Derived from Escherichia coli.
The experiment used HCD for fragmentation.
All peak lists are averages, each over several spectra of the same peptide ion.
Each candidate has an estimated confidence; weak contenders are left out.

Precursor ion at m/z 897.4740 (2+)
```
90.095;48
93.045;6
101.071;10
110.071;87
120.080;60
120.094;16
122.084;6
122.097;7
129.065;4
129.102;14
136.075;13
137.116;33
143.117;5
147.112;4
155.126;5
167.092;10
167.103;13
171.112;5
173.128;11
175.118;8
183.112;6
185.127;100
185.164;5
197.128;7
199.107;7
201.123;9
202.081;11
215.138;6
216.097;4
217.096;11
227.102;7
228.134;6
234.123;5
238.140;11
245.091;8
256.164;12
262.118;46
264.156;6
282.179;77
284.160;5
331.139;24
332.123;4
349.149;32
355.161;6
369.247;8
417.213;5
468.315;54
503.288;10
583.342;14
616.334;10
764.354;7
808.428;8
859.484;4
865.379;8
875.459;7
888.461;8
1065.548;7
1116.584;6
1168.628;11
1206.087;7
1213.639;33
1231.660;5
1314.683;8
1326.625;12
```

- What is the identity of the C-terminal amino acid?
  Arginine, R.

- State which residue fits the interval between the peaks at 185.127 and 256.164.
  Subtraction gives 71.037, which matches the residue mass of alanine (A) (71.037).

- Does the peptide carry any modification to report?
  Yes. On the peptide: a heavy SILAC label on R10 and a heavy SILAC label on R15.

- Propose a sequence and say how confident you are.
  1. FNSLTPEQQR(+10.01)DVIAR(+10.01) - almost certain, 99%

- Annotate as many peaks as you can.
  185.127	y_1+
120.080	imm F
468.315	y_4+
262.118	b_2+
1213.639	y_10-H2O+
349.149	b_3+
331.139	b_3-H2O+
583.342	y_5+
1326.625	b_11+
256.164	y_2+
173.128	internal-SL-CO
202.081	internal-NS
503.288	y_8++
616.334	y_10++
101.071	imm Q
201.123	internal-SL
245.091	b_2-NH3+
888.461	precursor-H2O++
369.247	y_3+
199.107	internal-TP
227.102	internal-PE
764.354	internal-PEQQR(+10.01)D
197.128	internal-LT-H2O
355.161	internal-PEQ
215.138	internal-LT
183.112	internal-SL-H2O
234.123	a_2+
1231.660	y_10+
171.112	internal-TP-CO
332.123	b_3-NH3+

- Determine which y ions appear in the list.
  y1, y2, y3, y4, y5, y8 and y10.

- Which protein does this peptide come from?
  Autonomous glycyl radical cofactor (grcA, P68066), residues 107 to 121.

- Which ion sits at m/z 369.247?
  Ion: y_3+. m/z: 369.247. Corresponds to the last 3 residues (IAR), charge 1+.

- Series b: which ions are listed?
  b2, b3 and b11.